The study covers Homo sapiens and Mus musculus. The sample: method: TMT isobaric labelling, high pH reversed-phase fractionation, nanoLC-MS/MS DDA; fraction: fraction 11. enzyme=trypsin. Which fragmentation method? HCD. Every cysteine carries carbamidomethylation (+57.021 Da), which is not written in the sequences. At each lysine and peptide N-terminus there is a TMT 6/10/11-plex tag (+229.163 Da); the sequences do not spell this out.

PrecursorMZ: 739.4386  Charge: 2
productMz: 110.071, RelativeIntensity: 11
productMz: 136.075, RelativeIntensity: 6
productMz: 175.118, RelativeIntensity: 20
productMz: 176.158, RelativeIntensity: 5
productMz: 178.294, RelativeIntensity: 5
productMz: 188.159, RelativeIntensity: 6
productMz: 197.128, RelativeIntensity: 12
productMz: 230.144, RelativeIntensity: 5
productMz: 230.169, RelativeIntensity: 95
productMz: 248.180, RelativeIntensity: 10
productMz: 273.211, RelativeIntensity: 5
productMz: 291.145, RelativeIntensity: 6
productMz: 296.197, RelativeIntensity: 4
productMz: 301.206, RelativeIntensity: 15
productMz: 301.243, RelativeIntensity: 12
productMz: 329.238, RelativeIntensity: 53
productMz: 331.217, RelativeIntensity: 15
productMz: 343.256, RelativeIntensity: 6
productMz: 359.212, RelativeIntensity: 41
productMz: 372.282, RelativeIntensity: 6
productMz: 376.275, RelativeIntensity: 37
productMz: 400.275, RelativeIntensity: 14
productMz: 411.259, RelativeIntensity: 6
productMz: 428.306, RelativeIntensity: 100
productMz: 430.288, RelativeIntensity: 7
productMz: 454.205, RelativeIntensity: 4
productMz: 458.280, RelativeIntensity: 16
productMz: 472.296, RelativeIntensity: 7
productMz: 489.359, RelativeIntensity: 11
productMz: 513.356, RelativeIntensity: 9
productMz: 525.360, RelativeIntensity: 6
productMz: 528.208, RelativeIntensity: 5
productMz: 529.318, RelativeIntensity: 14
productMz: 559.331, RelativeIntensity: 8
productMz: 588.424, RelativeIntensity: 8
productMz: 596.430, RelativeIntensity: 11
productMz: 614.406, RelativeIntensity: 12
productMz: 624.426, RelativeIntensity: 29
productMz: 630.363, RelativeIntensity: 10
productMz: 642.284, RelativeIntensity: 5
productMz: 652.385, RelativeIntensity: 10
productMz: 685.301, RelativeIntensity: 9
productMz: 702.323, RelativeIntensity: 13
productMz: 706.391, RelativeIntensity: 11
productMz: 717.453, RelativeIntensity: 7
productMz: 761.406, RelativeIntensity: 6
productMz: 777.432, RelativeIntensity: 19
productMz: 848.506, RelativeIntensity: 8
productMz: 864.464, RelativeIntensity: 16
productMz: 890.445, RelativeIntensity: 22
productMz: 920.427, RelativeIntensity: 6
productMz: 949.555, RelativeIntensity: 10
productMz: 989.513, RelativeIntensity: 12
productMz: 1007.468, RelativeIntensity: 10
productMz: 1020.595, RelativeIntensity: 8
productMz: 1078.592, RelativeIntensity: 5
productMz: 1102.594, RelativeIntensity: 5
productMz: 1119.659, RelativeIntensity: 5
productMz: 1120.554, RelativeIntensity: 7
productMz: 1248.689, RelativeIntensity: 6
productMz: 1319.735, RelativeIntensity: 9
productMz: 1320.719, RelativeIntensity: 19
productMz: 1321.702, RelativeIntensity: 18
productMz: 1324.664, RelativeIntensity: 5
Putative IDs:
1. EVATMEVLK [0.99]
PTMs: only the fixed ones
Formula: C60[13C]8H118N12[15N]2O19S
Precursor mass error: -0.1 ppm
Share of listed intensity explained: 37%
Order not shown by the fragments: none
What each peak is:
  230.169 cleaved tag
  331.217 a1
  359.212 b1
  376.275 y1
  430.288 a2
  458.280 b2
  489.359 y2
  529.318 b3
  588.424 y3
  630.363 b4
  761.406 b5
  848.506 y5
  890.445 b6
  949.555 y6
  989.513 b7
  1020.595 y7
  1102.594 b8
  1119.659 y8
Probable co-eluting peptide: ELSFAPPMSDR (2+), giving y1 175.118, b2 472.296, b3 559.331, y6 702.323, b4 706.391, b5 777.432, y8 920.427